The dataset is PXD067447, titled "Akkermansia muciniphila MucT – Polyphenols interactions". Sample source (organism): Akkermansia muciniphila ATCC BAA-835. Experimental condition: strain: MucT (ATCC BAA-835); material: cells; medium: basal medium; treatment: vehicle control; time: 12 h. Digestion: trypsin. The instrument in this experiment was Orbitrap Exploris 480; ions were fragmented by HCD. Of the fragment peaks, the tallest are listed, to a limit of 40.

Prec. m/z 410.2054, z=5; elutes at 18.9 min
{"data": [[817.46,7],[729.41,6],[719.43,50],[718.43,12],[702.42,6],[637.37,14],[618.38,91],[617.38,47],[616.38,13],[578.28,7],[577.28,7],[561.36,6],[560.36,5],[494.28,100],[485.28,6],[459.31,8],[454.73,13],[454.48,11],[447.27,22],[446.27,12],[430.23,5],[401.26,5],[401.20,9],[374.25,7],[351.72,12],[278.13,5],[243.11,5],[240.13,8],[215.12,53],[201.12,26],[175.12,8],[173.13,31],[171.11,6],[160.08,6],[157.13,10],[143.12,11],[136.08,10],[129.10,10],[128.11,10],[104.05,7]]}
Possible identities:
1. MTPEEKKTWTDYYAKR (60%)
2. anything else (40%)
Fragment assignments:
imm(M) 104.05
imm(Y) 136.08
y1 175.12
y3 374.25